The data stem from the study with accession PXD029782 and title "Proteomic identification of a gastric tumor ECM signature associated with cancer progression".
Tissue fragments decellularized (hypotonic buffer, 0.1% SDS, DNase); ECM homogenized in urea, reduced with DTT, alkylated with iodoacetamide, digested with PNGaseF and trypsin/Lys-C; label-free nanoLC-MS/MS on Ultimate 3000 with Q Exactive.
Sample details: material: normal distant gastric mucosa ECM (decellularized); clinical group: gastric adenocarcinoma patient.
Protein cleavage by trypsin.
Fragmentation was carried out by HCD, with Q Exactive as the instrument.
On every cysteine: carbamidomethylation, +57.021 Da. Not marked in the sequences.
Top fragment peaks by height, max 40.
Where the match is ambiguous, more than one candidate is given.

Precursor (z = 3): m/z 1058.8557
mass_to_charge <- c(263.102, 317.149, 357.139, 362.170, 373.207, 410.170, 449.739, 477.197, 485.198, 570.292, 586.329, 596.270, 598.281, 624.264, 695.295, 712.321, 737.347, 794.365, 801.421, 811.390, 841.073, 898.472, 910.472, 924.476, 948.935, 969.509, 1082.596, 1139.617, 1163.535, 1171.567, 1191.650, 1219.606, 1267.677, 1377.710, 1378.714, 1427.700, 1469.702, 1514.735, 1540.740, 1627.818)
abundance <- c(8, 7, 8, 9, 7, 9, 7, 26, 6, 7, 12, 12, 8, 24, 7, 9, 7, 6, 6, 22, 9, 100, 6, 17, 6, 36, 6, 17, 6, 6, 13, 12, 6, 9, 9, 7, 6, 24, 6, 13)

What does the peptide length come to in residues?
30 residues long.

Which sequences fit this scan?
DVFDFIPGSDQLNVISCQGLAPSQGRPGLS
P(correct): 0.98
Close rivals: -

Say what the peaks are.
263.102	int FD
357.139	int PGSD
362.170	b3
373.207	y4
410.170	int FDF
449.739	y9^2
477.197	b4
485.198	int PGSDQ
586.329	y6
596.270	a5
598.281	int PGSDQL
624.264	b5
737.347	b6
801.421	y8
898.472	y9
969.509	y10
1082.596	y11
1139.617	y12
1219.606	y24^2
1267.677	y13
1427.700	y14
1469.702	b28-H2O^2
1514.735	y15
1627.818	y16

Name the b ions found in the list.
b3, b4, b5 and b6.

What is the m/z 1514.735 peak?
The signal at m/z 1514.735 corresponds to y15, namely the last 15 residues (SCQGLAPSQGRPGLS), charge 1+.

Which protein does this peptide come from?
Collagen alpha-1(VI) chain (COL6A1, P12109), residues 758 to 787.

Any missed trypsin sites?
No site was missed.